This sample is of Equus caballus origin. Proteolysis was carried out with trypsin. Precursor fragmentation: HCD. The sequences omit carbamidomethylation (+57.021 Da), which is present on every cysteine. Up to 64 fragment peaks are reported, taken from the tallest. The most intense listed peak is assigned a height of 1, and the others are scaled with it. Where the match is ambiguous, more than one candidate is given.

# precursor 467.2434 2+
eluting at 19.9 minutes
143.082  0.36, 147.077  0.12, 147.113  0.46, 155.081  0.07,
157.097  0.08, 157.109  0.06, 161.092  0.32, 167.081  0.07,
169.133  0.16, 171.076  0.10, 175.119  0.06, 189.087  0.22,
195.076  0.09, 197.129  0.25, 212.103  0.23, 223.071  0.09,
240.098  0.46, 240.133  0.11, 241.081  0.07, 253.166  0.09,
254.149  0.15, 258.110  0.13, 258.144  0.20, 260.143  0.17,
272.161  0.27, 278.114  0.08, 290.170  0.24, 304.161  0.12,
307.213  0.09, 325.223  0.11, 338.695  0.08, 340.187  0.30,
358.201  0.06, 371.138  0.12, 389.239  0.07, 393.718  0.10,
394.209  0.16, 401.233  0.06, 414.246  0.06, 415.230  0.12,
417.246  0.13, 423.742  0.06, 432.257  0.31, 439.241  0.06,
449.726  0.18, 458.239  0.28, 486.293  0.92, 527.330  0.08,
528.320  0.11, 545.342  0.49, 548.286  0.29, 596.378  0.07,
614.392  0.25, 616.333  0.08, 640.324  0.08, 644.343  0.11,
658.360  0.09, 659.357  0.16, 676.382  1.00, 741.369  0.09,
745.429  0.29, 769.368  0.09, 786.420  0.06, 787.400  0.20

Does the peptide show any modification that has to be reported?
The answer is no.

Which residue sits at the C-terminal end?
That is lysine (K).

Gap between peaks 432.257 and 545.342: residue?
A residue mass of 113.084, that of leucine or isoleucine (L/I), matches the observed gap of 113.085.

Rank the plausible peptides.
EQMLREK, probability 95%

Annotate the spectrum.
676.382 -> y5 | 545.342 -> y4 | 240.098 -> b2-H2O | 147.113 -> y1 | 432.257 -> y3 | 458.239 -> parent-H2O++ | 258.144 -> y2-H2O | 659.357 -> y5-NH3 | 394.209 -> y6-NH3++ | 258.110 -> b2 | 371.138 -> b3-H2O | 415.230 -> y3-NH3 | 528.320 -> y4-NH3 | 393.718 -> y6-H2O++ | 769.368 -> b6-H2O | 527.330 -> y4-H2O | 338.695 -> y5++ | 640.324 -> b5-H2O | 241.081 -> b2-NH3 | 401.233 -> int. MLR | 414.246 -> y3-H2O

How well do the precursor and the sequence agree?
Calc. m/z 467.2448, error -2.9 ppm.

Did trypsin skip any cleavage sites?
After R5; 1 in total.

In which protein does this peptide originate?
Ezrin (EZR, F7BPT4), residues 416 to 422.

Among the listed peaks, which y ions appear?
y1, y3, y4 and y5.